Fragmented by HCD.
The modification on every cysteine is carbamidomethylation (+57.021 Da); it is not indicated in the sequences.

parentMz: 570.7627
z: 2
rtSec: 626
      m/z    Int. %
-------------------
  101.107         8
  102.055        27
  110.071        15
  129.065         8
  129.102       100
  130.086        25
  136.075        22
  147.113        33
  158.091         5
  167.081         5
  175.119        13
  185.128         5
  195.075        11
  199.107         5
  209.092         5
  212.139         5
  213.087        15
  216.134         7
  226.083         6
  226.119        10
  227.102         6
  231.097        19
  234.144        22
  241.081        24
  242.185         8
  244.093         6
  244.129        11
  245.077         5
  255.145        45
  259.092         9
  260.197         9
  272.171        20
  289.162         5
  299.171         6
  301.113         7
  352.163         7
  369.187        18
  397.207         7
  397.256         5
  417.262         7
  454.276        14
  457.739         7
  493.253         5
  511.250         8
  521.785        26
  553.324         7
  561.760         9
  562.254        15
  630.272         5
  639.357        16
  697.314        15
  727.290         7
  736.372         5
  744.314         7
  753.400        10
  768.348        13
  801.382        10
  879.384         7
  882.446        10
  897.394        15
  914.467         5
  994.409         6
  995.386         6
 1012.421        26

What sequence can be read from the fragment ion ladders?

With a charge of 2+, the precursor at m/z 570.7627 amounts to 1139.511 Da as a neutral molecule.

y series read C-terminus first; origin at water plus a proton (19.018):
y1 147.113: +128.095 = K
y2 234.144: +87.031 = S
y3 397.207: +163.063 = Y
y4 511.250: +114.043 = N
y ion 697.314: +186.064 = maybe W, or A + D, or E + G; order not shown
y ion 768.348: +71.034 = A
y ion 897.394: +129.046 = E
y ion 1012.421: +115.027 = D
Between the last y ion and the whole peptide (MH+): 128.10 = K

b ladder as read from the N-terminus, with a proton (1.007) as the base:
b2 244.129: +243.122 = maybe D + K, or R + S; order not shown
b ion 630.272: +386.143 = an unresolved gap
b ion 744.314: +114.042 = N
b ion 994.409: +250.095 = maybe S + Y; order not shown
Step from the last b ion to MH+ less water: 128.10 = K

Result: KDEA<gap 186.064>NYSK, incomplete where a mass is shown.

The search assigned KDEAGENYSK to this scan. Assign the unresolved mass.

186.064: GE, 186.064 by calculation
Total: 1139.509 Da calculated, 1139.511 Da from the precursor.

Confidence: very high, 99%
Annotated peaks: a1 at 101.107 | imm(E) at 102.055 | y1-H2O at 129.102 | y1-NH3 at 130.086 | imm(Y) at 136.075 | y1 at 147.113 | a2 at 216.134 | b2-H2O at 226.119 | b2-NH3 at 227.102 | y2 at 234.144 | b2 at 244.129 | int. GEN at 301.113 | y3 at 397.207 | y4 at 511.250 | prec-H2O++ at 561.760 | b6 at 630.272 | y6 at 697.314 | b7-NH3 at 727.290 | b7 at 744.314 | y7 at 768.348 | y8-H2O at 879.384 | y8 at 897.394 | b9 at 994.409 | y9-NH3 at 995.386 | y9 at 1012.421